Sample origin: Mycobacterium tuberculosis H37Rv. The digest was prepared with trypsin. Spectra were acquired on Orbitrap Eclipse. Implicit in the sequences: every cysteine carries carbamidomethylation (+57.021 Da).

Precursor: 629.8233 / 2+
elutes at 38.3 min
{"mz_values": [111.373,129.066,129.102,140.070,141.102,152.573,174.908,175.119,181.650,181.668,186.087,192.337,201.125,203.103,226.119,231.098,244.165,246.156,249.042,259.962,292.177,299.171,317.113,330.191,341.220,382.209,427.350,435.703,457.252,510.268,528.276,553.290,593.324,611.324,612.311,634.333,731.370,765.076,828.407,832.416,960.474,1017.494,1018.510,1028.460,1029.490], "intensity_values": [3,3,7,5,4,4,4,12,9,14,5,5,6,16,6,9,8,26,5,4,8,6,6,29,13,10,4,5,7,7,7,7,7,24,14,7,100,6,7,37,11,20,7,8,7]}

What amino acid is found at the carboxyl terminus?
Arginine [R].

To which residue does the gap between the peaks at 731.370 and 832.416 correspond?
The distance between the peaks is 101.046, which fits the residue mass of threonine (T), 101.048.

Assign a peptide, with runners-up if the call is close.
1. AGLGQTPATTDAR (secure, 99%)

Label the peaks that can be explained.
731.370 is y7, 832.416 is y8, 246.156 is y2, 1017.494 is y10, 203.103 is int(TT), 175.119 is y1, 960.474 is y9, 528.276 is b6, 510.268 is b6-18, 299.171 is b4, 186.087 is int(GQ), 129.066 is b2

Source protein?
Peptidoglycan-binding protein ArfA (arfA, P9WIU5), residues 5 to 17.

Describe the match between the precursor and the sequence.
Against the calculated m/z of 629.8229, the error is +0.6 ppm.

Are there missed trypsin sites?
No missed sites.